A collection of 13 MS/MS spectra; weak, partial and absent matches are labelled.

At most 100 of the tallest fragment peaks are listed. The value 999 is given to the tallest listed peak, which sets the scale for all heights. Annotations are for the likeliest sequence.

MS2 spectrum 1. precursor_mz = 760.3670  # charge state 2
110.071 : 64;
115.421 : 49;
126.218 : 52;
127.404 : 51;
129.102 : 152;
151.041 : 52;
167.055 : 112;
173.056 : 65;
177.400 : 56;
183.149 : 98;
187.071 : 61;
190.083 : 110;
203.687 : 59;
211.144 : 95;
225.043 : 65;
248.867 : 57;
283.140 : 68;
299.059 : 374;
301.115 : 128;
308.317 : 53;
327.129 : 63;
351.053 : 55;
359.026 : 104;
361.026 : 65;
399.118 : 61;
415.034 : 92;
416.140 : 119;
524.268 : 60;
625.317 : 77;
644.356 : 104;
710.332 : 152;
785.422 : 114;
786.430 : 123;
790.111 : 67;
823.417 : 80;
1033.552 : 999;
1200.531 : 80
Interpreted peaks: {"524.268": "y4", "710.332": "y6 +AD", "823.417": "y7 +I", "1033.552": "y9 +PL", "173.056": "b2 +N(deam)G", "301.115": "b3 +Q", "416.140": "b4 +D", "129.102": "y1-H2O", "399.118": "b4-NH3", "625.317": "PLIADD internal"}
Peptide call: N(deam)GQDAPLIADDVYK 0.95
Formula: C66H102N16O25 | Calculated mass: 1518.7202 Da | Explained intensity: 45% | Source protein: Ribonucleoside-diphosphate reductase (SAMN05444388_11141, A0A1M5T9S9) | Location: 108-121 | Measured neutral mass: 1518.719 Da

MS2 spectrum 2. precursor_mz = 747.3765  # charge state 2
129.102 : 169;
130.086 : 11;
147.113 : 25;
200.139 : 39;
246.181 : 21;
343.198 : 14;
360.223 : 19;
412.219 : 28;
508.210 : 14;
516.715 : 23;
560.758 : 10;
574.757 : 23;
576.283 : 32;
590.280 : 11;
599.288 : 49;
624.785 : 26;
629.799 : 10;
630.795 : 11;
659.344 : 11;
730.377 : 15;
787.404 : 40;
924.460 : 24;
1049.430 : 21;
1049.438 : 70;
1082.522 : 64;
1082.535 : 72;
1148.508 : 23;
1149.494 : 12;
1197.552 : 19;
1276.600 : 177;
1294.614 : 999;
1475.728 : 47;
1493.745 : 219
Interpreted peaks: {"147.113": "y1 +K", "246.181": "y2 +V", "360.223": "y3 +N", "659.344": "y6 +NNA", "730.377": "y7 +A", "787.404": "y8 +G", "924.460": "y9 +H", "1082.535": "y11 +GT", "1197.552": "y12 +N(deam)", "599.288": "y12^2+", "1294.614": "y13 +P", "200.139": "b2 +AK", "412.219": "b4 +PN(deam)", "624.785": "b13^2+", "129.102": "y1-H2O", "130.086": "y1-NH3", "343.198": "y3-NH3", "590.280": "y12-H2O^2+", "1276.600": "y13-H2O", "1493.745": "p", "508.210": "PN(deam)GTH internal"}
Peptide call: AKPN(deam)GTHGANNANVK 0.99
Formula: C61H100N22O22 | Calculated mass: 1492.7383 Da | Explained intensity: 85% | Measured neutral mass: 1492.738 Da

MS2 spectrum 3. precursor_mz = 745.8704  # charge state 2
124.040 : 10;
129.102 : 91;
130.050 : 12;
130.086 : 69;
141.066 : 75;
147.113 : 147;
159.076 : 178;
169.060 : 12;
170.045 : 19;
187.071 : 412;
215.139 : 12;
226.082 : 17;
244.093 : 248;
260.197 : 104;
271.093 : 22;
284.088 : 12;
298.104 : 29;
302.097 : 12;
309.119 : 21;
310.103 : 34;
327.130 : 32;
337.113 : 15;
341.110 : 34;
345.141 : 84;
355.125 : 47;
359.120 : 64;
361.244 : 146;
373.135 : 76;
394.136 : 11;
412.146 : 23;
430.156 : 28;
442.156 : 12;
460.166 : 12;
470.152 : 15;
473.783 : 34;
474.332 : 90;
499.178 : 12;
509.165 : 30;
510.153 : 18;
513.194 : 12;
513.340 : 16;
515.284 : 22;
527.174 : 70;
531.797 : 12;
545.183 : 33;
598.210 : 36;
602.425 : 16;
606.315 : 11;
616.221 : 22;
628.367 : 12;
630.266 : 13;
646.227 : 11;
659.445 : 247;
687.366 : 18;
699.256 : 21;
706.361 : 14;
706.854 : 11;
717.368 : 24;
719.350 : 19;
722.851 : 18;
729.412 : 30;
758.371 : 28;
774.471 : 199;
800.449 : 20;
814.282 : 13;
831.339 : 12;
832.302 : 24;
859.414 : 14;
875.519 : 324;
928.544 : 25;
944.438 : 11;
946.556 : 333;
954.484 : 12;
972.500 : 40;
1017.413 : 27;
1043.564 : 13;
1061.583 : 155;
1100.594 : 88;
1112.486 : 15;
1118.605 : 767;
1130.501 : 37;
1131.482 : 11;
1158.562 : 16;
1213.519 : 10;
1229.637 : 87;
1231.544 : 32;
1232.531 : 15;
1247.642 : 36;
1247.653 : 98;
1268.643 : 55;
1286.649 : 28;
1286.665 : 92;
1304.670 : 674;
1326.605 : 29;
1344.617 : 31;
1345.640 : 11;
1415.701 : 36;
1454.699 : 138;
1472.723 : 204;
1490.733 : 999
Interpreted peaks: no assignments
Peptide call: none found
Measured neutral mass: 1489.726 Da

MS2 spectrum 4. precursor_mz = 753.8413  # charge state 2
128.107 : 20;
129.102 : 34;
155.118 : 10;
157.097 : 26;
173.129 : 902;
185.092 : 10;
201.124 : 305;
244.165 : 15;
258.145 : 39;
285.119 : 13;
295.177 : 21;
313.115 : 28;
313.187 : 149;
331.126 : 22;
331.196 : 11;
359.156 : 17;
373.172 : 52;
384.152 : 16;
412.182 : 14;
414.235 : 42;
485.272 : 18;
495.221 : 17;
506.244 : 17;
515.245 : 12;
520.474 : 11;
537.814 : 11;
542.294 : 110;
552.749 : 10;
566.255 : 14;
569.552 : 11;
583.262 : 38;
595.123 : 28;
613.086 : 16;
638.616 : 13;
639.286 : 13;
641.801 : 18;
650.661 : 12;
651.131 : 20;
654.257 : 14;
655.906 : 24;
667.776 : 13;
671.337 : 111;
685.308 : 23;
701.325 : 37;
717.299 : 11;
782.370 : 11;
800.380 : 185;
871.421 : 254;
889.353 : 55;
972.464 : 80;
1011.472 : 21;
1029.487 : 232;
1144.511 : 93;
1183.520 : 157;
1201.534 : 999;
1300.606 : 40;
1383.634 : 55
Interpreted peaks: no assignments
Peptide call: unidentified
Measured neutral mass: 1505.668 Da

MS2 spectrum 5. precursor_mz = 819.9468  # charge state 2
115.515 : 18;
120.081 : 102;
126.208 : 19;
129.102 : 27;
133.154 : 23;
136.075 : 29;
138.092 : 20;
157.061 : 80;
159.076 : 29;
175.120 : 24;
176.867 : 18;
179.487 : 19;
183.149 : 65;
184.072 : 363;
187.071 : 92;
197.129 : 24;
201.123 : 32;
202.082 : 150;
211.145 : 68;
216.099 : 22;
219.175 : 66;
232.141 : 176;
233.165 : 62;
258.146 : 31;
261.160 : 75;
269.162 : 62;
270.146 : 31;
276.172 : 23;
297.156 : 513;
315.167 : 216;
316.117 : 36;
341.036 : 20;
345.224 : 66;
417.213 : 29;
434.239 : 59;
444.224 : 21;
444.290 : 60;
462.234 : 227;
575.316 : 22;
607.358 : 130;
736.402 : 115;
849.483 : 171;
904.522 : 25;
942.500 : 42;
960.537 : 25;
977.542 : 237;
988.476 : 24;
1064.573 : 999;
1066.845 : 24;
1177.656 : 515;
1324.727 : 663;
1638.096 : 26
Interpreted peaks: {"175.120": "y1 +R", "232.141": "y2 +G", "345.224": "y3 +I", "444.290": "y4 +V", "607.358": "y5 +Y", "736.402": "y6 +E", "849.483": "y7 +L", "977.542": "y8 +Q", "1064.573": "y9 +S", "1177.656": "y10 +L", "1324.727": "y11 +F", "202.082": "b2 +(cam)-GS", "315.167": "b3 +I", "462.234": "b4 +F", "575.316": "b5 +L", "184.072": "b2-H2O", "297.156": "b3-H2O", "444.224": "b4-H2O", "434.239": "a4", "201.123": "SI internal", "216.099": "SQ internal", "233.165": "IF-CO internal", "261.160": "IF internal", "120.081": "immonium F", "136.075": "immonium Y"}
Peptide call: (cam)-GSIFLSQLEYVIGR 0.70 / anything else 0.30
Measured neutral mass: 1637.879 Da

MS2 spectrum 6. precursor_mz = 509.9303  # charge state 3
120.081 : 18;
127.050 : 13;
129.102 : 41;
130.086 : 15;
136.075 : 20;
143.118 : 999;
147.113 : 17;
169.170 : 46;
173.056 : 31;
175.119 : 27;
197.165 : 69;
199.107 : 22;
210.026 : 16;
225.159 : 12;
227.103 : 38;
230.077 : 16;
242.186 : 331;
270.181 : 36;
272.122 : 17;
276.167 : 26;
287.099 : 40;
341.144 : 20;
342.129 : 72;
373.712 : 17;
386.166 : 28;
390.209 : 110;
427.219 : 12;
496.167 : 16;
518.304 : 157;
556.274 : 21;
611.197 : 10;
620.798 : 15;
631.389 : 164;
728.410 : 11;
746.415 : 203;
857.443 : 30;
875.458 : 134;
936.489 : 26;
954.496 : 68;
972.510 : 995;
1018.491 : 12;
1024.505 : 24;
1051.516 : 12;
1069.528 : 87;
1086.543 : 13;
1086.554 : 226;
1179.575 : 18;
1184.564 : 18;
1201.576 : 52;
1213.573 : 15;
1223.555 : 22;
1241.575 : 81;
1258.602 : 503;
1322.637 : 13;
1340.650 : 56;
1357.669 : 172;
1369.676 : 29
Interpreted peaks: {"175.119": "y1 +R", "276.167": "y2 +T", "390.209": "y3 +N", "518.304": "y4 +K", "631.389": "y5 +I", "746.415": "y6 +D", "373.712": "y6^2+", "875.458": "y7 +E", "972.510": "y8 +P", "1086.554": "y9 +N", "1201.576": "y10 +D", "1258.602": "y11 +G", "1357.669": "y12 +V", "270.181": "b2 +(cam)-IV", "556.274": "b5 +GDN", "728.410": "y6-H2O", "857.443": "y7-H2O", "954.496": "y8-H2O", "1069.528": "y9-NH3", "1184.564": "y10-NH3", "1241.575": "y11-NH3", "620.798": "y11-H2O^2+", "1340.650": "y12-NH3", "143.118": "a1", "242.186": "a2", "173.056": "GD internal", "199.107": "PE-CO internal", "227.103": "PE internal", "230.077": "DN internal", "272.122": "VGD internal", "287.099": "GDN internal", "341.144": "NPE internal", "342.129": "PED internal", "386.166": "VGDN internal"}
Peptide call: (cam)-IVGDNPEDIKNTR 0.85 / anything else 0.15
Formula: C63H106N20O24 | Calculated mass: 1526.7689 Da | Explained intensity: 91% | Source protein: Subtilase family protein (SAMN05444388_101751, A0A1M5H8U8) | Location: 262-274 | Measured neutral mass: 1526.769 Da

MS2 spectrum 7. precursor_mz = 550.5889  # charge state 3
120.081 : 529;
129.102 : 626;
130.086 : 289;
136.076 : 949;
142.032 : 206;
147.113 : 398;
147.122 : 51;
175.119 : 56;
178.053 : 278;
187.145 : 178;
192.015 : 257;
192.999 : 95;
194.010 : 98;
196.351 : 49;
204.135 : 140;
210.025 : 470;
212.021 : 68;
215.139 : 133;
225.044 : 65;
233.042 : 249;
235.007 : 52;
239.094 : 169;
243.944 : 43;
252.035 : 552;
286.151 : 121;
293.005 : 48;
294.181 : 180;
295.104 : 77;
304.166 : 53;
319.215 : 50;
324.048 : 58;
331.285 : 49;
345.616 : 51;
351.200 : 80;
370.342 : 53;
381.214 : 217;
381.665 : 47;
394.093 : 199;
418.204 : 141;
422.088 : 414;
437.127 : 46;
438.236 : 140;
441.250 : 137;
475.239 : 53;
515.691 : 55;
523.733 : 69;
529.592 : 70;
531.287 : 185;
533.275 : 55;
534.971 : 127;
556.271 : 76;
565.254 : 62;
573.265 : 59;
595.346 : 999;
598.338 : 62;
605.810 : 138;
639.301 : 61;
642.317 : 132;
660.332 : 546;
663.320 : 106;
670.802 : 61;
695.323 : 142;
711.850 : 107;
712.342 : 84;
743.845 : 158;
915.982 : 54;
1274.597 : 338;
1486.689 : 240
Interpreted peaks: {"147.113": "y1 +K", "294.181": "y2 +F", "441.250": "y3 +F", "556.271": "y4 +D", "475.239": "y7^2+ +KQH", "1274.597": "y9 +H(cam)M", "695.323": "y10^2+ +D", "1486.689": "y11 +P", "743.845": "y11^2+", "129.102": "y1-H2O", "130.086": "y1-NH3", "120.081": "immonium F", "136.076": "immonium Y"}
Peptide call: YPDH(cam)MKQHDFFK 0.20 / YPD(cam)HMKQHDFFK 0.20 / YPDHM(cam)KQHDFFK 0.20 / YPDHMKQH(cam)DFFK 0.10 / anything else 0.30
Measured neutral mass: 1648.745 Da

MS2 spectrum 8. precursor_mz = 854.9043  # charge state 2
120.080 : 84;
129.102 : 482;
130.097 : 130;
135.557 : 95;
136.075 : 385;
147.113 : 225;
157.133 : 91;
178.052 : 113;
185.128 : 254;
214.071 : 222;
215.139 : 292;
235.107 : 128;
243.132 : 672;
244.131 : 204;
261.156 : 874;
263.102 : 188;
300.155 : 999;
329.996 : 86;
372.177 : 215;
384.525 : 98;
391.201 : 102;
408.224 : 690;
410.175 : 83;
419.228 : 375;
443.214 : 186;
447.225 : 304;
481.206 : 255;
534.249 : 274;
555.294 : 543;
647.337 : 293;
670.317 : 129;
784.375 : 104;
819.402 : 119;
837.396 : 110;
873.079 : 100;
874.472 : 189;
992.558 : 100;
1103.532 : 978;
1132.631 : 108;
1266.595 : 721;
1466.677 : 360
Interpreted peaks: {"534.249": "y4", "647.337": "y5 +I", "874.472": "y7 +NI", "1103.532": "y9 +NN(deam)", "1266.595": "y10 +Y", "1466.677": "y12 +EA", "243.132": "b2 +LE", "372.177": "b3 +E", "443.214": "b4 +A", "215.139": "a2", "136.075": "immonium Y"}
Peptide call: LEEAYNN(deam)NIITEER 0.65 / LEEAYN(deam)NNIITEER 0.30
Source protein: beta-N-acetylhexosaminidase (Fjoh_4819, A5FAE4) | Location: 366-379 | Measured neutral mass: 1707.794 Da

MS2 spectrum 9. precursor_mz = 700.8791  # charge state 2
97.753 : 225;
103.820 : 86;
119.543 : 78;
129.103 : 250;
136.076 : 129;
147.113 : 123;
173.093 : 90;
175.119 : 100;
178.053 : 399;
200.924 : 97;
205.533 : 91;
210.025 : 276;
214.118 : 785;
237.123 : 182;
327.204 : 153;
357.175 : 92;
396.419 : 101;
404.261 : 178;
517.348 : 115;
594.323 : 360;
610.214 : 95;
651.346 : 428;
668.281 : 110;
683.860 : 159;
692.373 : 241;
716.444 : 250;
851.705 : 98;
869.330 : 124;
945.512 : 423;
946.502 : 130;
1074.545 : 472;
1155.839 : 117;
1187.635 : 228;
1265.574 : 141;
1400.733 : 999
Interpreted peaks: {"147.113": "y1 +K", "404.261": "y3 +TR", "517.348": "y4 +I", "716.444": "y6 +AQ", "945.512": "y8 +NN(deam)", "1074.545": "y9 +E", "1187.635": "y10 +L", "594.323": "y10^2+", "651.346": "y11^2+ +N", "214.118": "b2 +VN", "327.204": "b3 +L", "129.103": "y1-H2O", "668.281": "b6-NH3", "692.373": "p-NH3^2+", "357.175": "NLE internal"}
Peptide call: VNLENN(deam)AQITRK 0.75 / VNLEN(deam)NAQITRK 0.20
Source protein: RemA (remA, A5FLS4) | Location: 1421-1432 | Measured neutral mass: 1399.744 Da

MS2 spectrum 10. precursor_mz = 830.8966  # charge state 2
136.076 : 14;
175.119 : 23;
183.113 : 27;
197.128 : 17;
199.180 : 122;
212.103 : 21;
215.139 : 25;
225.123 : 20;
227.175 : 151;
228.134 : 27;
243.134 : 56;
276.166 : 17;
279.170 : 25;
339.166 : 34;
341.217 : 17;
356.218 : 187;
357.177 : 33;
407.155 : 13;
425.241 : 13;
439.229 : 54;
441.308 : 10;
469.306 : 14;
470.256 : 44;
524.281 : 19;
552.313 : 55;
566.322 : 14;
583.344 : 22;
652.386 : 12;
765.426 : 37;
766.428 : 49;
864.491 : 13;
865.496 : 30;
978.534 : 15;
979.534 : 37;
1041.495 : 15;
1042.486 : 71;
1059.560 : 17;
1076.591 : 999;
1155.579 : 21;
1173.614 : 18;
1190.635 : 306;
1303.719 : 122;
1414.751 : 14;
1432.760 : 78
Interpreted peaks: {"175.119": "y1 +R", "1042.486": "y8", "1155.579": "y9 +I", "407.155": "b3 +YEN", "136.076": "immonium Y"}
Peptide call: YENVIPTIN(deam)DYYR 0.30 / YENVIPTINDYYR(cit) 0.05 / anything else 0.65
Measured neutral mass: 1659.779 Da

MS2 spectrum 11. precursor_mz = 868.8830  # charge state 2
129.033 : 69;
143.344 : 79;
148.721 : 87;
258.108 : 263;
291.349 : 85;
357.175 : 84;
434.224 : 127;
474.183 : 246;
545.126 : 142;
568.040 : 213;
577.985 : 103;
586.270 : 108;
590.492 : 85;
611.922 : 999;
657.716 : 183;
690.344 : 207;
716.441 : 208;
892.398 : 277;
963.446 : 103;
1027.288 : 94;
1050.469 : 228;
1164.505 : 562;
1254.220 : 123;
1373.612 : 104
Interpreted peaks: {"434.224": "y4", "690.344": "y7 +ANA", "892.398": "y9 +SN(deam)", "963.446": "y10 +A", "1050.469": "y11 +S", "1164.505": "y12 +N", "474.183": "b4", "357.175": "QEV internal"}
Peptide call: SEQEVNSASN(deam)ANAGTEK 0.85 / anything else 0.15
Formula: C67H109N21O33 | Calculated mass: 1735.7497 Da | Explained intensity: 38% | Source protein: Peptidase M1 membrane alanine aminopeptidase domain-containing protein (SAMN05444388_104142, A0A1M5MDU4) | Location: 298-314 | Measured neutral mass: 1735.751 Da

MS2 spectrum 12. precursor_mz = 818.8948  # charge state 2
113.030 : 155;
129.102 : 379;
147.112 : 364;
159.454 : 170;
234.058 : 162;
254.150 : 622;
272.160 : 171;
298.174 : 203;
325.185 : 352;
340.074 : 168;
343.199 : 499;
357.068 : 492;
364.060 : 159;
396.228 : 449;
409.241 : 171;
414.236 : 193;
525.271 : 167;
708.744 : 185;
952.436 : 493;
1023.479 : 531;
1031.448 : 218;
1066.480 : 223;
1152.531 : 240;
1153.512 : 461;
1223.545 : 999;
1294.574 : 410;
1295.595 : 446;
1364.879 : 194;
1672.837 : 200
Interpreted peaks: {"147.112": "y1 +K", "409.241": "y3 +YV", "952.436": "y8", "1023.479": "y9 +A", "1152.531": "y10 +E", "1223.545": "y11 +A", "1294.574": "y12 +A", "272.160": "b3 +ASL", "343.199": "b4 +A", "414.236": "b5 +A", "129.102": "y1-H2O", "254.150": "b3-H2O", "325.185": "b4-H2O", "396.228": "b5-H2O"}
Peptide call: ASLAAAEAANN(deam)QDYVK 0.50 / ASLAAAEAAN(deam)NQDYVK 0.35 / ASLAAAEAANNQ(deam)DYVK 0.10
Measured neutral mass: 1635.775 Da

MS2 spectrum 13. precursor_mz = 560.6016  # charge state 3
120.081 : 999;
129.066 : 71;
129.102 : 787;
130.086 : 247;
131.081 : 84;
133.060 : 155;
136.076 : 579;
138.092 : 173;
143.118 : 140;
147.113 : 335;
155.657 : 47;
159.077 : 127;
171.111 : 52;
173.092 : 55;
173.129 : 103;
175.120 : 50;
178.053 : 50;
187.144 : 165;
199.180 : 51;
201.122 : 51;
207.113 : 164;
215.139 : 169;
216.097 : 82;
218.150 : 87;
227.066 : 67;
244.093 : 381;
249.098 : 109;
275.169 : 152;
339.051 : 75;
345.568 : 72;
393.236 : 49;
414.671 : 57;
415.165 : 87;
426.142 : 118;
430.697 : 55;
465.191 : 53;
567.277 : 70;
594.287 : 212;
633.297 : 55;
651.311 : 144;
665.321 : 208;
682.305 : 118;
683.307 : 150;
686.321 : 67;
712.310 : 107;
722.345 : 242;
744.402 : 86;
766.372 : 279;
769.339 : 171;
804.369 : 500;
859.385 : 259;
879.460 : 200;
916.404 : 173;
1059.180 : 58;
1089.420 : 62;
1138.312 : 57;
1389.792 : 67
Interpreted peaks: {"147.113": "y1 +K", "218.150": "y2 +A", "567.277": "y4 +E(cam)Y", "682.305": "y5 +D", "769.339": "y6 +S", "916.404": "y7 +F", "594.287": "b5", "665.321": "b6 +A", "129.102": "y1-H2O", "130.086": "y1-NH3", "201.122": "y2-NH3", "120.081": "immonium F", "136.076": "immonium Y"}
Peptide call: SKYNTAVFSDE(cam)YAK 0.65 / anything else 0.35
Measured neutral mass: 1678.783 Da

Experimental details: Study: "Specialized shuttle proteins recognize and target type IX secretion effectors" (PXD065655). The sample was obtained from Flavobacterium johnsoniae. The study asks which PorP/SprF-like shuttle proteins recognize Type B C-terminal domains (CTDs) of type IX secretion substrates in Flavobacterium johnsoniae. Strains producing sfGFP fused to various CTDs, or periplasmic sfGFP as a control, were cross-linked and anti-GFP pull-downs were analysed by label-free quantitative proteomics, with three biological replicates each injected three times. Protein cleavage by trypsin. Data acquired on Q Exactive Plus. Where isotope peaks gave a fragment's charge, it was converted to its singly charged m/z.